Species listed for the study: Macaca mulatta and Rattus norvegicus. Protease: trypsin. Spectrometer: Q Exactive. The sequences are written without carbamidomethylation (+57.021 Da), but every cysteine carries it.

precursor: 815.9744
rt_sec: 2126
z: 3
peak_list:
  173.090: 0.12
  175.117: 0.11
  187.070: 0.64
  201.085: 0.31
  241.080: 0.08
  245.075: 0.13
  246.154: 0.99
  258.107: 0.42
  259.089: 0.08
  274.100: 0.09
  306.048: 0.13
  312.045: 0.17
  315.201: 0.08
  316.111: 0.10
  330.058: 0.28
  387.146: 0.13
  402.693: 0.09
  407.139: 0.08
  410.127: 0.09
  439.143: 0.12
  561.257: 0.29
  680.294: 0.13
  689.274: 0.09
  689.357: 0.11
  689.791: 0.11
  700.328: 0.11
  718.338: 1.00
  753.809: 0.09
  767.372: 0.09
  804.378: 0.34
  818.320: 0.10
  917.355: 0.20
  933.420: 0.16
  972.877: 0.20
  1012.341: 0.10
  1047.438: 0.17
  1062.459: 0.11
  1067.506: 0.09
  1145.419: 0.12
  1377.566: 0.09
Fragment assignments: 175.117 is y1, 246.154 is y2, 561.257 is y5, 689.357 is y6, 804.378 is y7, 402.693 is y7²⁺, 933.420 is y8, 1062.459 is y9, 1377.566 is y12, 753.809 is y13²⁺, 818.320 is y14²⁺, 187.070 is b2, 258.107 is b3, 387.146 is b4, 917.355 is y16-H3PO4²⁺, 173.090 is EA-CO internal, 201.085 is EA internal, 241.080 is EE-H2O internal, 245.075 is ED internal, 259.089 is EE internal, 316.111 is EEG internal
ID: GEAEQS[Phospho]EEEGEEEEDKAEDAR - 0.99
Mods: phosphorylation on S6 | Formula: C91H141N26O51P | Theoretical neutral mass: 2444.8977 Da | Explained intensity: 59% | From protein: Microtubule-associated protein 1B (Map1b, P15205) | Species: Rattus norvegicus | Precursor neutral mass: 2444.901 Da